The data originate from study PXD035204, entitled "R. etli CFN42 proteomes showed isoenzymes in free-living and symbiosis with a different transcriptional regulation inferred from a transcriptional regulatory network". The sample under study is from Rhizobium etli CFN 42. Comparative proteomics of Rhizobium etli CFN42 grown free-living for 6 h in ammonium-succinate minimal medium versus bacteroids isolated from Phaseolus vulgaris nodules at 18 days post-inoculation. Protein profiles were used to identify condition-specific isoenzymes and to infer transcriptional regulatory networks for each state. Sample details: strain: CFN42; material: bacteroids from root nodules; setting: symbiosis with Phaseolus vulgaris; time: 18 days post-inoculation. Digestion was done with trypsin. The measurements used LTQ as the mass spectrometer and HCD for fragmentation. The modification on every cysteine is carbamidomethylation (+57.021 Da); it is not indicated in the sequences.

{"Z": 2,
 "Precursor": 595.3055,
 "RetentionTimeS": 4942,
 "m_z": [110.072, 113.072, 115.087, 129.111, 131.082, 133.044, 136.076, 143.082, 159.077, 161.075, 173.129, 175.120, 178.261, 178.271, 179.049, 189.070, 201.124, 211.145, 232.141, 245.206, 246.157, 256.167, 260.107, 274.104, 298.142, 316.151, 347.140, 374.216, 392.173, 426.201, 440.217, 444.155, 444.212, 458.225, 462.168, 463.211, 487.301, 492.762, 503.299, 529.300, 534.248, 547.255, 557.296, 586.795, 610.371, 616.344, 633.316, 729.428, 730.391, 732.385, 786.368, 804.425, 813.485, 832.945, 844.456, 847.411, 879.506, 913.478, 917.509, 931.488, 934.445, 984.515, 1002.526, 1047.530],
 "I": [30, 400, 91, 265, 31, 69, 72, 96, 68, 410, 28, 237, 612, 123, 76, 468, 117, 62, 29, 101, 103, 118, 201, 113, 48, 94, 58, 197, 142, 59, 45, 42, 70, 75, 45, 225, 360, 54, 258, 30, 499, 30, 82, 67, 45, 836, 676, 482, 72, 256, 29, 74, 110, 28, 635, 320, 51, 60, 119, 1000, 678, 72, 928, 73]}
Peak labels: 934.445 is y9, 633.316 is y6, 534.248 is y5, 847.411 is y8, 732.385 is y7, 175.120 is y1, 463.211 is y4, 392.173 is y3, 256.167 is b3, 143.082 is b2, 316.151 is internal LSD, 115.087 is a2, 557.296 is b6, 458.225 is b5, 1047.530 is y10, 133.044 is imm. C(cam), 586.795 is precursor-NH3(2+), 298.142 is internal LSD-H2O, 440.217 is b5-H2O, 529.300 is a6
Candidate: AALSDVVAAGCR
ID confidence: 99%
Calculated mass: 1188.5921 Da; Mass error: +3.6 ppm; Explained intensity: 30%; Protein match: Probable menaquinone biosynthesis methyltransferase protein (RHE_CH02647, Q2K6W8); Location: 28-39; Species: Rhizobium etli; Observed mass: 1188.596 Da; Peptide ends: one end was not made by the enzyme